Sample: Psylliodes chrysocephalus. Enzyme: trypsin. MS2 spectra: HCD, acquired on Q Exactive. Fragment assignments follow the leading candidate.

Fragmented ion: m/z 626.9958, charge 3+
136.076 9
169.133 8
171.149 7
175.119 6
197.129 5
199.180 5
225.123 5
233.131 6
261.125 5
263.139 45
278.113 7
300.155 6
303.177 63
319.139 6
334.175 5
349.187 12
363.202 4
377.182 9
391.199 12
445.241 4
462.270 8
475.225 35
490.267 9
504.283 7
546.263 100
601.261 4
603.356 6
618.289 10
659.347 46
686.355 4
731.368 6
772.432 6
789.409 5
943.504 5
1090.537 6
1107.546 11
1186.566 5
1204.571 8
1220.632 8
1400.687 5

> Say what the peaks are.
136.08 [Imm-Y], 175.12 [y1], 278.11 [int GGY], 300.16 [int LGE], 303.18 [y2], 319.14 [int FGN], 334.18 [int GYI], 349.19 [a4], 377.18 [b4], 391.20 [int GGYI], 462.27 [a5], 475.23 [y4], 490.27 [b5], 546.26 [y5], 603.36 [b6], 659.35 [y6], 686.36 [y13-H2O++], 772.43 [y7], 789.41 [b8], 1107.55 [b11], 1220.63 [b12]

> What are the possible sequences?
#1 VGGYILGEFGNLIAGDQR (99%)

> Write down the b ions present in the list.
b4, b5, b6, b8, b11 and b12.

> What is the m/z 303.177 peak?
Peak at m/z 303.177, assigned y2: the last 2 residues (QR), charge 1+.

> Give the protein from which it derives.
AP-2 complex subunit alpha (PSYICH_LOCUS4637, A0A9P0CQT6), residues 499 to 516.

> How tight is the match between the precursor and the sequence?
Theoretical m/z = 626.9951, thus error = +1.1 ppm.